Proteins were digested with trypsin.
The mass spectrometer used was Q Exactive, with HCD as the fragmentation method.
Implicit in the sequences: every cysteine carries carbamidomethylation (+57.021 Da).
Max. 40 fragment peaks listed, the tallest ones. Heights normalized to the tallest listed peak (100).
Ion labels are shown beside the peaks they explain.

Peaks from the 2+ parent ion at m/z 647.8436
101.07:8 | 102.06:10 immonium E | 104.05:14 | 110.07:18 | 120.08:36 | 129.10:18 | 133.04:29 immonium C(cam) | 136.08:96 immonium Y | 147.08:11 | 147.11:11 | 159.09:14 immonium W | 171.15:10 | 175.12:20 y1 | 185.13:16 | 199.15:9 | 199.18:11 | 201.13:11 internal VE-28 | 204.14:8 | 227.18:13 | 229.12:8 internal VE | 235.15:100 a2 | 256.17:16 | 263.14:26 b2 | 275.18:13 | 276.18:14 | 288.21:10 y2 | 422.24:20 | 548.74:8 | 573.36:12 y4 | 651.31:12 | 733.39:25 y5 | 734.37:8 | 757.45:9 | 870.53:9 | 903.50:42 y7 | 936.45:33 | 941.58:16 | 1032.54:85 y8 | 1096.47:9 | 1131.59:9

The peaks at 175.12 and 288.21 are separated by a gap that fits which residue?
With a residue mass of 113.08, leucine or isoleucine (L/I) matches the gap of 113.09.

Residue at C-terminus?
R = arginine.

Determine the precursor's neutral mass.
The expression (m/z − 1.00728) × 2 evaluates to 1293.673 Da.

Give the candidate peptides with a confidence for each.
YVEGLCWVLR
Probability: 0.99

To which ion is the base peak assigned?
m/z 235.15 corresponds to a2, i.e. the first 2 residues (YV), charge 1+, minus CO.